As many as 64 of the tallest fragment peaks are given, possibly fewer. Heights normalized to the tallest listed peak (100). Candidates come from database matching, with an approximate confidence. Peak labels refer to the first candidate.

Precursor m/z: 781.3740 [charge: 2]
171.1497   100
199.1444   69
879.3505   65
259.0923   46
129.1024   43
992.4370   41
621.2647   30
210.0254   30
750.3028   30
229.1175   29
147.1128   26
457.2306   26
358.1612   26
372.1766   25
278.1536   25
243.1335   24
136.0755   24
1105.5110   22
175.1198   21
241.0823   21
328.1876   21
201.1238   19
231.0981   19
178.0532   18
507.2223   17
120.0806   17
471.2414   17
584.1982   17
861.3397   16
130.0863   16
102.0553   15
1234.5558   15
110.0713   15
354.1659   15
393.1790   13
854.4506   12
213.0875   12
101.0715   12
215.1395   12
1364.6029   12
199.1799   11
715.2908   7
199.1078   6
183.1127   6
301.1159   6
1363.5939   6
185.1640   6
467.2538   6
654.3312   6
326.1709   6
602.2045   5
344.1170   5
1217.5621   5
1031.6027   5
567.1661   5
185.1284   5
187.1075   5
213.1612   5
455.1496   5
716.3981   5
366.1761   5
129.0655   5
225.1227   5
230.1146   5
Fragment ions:
102.0553 → immonium E
129.1024 → y1-H2O+
130.0863 → y1-NH3+
147.1128 → y1+
171.1497 → a2+
199.1444 → b2+
201.1238 → internal VE-CO
215.1395 → internal EL-CO
225.1227 → internal EL-H2O
229.1175 → internal VE
231.0981 → internal EE-CO
241.0823 → internal EE-H2O
243.1335 → internal EL
259.0923 → internal EE
278.1536 → y2+
328.1876 → b3+
344.1170 → internal NND
354.1659 → internal EEL-H2O
358.1612 → internal VEE
372.1766 → internal EEL
393.1790 → y3+
457.2306 → b4+
471.2414 → internal VEEL
507.2223 → y4+
621.2647 → y5+
750.3028 → y6+
861.3397 → y7-H2O+
879.3505 → y7+
992.4370 → y8+
1105.5110 → y9+
1234.5558 → y10+
1363.5939 → y11+
Plausible peptides:
  VVEELIEENNDMK: 0.99
Modifications: none; Error: -0.4 ppm; Matched intensity: 74%; Backbone bonds with an ion: 11 of 12; Source protein: Centrosomal protein of 152 kDa (CEP152, O94986); Position in protein: 1217-1229; Taxon: Homo sapiens; Observed mass: 1560.733 Da

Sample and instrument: The sample under study is from Homo sapiens. Sample conditions: material: purified centrosomes; extract: centrosome fraction; method: nanoLC-MS/MS, Q Exactive. Digestion was done with trypsin. Fragmentation: HCD.